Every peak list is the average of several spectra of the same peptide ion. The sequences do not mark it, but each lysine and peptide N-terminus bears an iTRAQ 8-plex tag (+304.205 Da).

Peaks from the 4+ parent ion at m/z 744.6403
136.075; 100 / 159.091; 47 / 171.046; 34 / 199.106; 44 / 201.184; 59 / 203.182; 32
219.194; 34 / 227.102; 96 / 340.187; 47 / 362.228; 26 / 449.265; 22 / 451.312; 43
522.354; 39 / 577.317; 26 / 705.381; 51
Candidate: GSQQYSALSVPELTQQMWDAK
Confidence: 90%
Lower-ranked matches: none found
Modifications: only the fixed ones
Chemical formula: C117[13C]14H207N33[15N]2O41S
Share of listed intensity explained: 77%
Explained peaks: 136.075 [Imm-Y], 159.091 [Imm-W], 199.106 [PE-CO internal], 227.102 [PE internal], 340.187 [PEL internal], 362.228 [b1], 449.265 [b2], 451.312 [y1], 522.354 [y2], 577.317 [b3], 705.381 [b4]

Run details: Species of origin: Arabidopsis thaliana. Note that fragmentation was by HCD.